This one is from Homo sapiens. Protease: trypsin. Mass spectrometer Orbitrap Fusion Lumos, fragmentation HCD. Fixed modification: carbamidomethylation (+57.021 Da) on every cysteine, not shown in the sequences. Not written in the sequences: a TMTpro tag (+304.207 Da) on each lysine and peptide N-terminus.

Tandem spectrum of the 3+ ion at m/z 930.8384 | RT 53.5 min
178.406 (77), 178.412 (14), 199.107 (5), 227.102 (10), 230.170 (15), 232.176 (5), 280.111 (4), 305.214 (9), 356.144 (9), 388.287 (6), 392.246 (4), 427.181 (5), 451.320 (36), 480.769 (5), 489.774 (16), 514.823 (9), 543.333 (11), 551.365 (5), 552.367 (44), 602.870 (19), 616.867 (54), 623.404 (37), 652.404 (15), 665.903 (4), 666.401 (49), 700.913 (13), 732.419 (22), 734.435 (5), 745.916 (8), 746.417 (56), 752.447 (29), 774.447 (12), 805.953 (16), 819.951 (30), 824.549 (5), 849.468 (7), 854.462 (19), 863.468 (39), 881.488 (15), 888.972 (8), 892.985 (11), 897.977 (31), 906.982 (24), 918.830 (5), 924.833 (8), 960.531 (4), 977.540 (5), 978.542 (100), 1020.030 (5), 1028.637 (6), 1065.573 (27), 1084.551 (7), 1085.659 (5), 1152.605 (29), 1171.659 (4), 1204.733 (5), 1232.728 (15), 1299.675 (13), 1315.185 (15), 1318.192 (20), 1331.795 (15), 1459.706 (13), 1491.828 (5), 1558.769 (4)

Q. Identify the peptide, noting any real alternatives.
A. SKGFGFVCFSSPEEATK
ID confidence: high

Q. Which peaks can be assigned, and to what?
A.
451.320	y1 +K
552.367	y2 +T
623.404	y3 +A
752.447	y4 +E
881.488	y5 +E
978.542	y6 +P
489.774	y6(2+)
1065.573	y7 +S
1152.605	y8 +S
1299.675	y9 +F
1459.706	y10 +C
1558.769	y11 +V
392.246	b1 +S
824.549	b2 +K
1028.637	b4 +GF
514.823	b4(2+)
1085.659	b5 +G
543.333	b5(2+)
1232.728	b6 +F
616.867	b6(2+)
1331.795	b7 +V
666.401	b7(2+)
1491.828	b8 +C
746.417	b8(2+)
819.951	b9(2+) +F
863.468	b10(2+) +S
906.982	b11(2+) +S
1020.030	b13(2+) +PE
1084.551	b14(2+) +E
734.435	y4-H2O
960.531	y6-H2O
480.769	y6-H2O(2+)
854.462	b10-H2O(2+)
897.977	b11-H2O(2+)
1204.733	a6
924.833	precursor-H2O(3+)
199.107	internal-PE-CO
227.102	internal-PE
356.144	internal-PEE
427.181	internal-PEEA
305.214	tag ion

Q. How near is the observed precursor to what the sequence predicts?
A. The calculated m/z equals 930.8366; accordingly, the error equals +1.9 ppm.

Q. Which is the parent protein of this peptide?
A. Polyadenylate-binding protein 1 (PABPC1, P11940), residues 332 to 348 (not unique: other genes encoding it, 3).

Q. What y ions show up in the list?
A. y1, y2, y3, y4, y5, y6, y7, y8, y9, y10 and y11.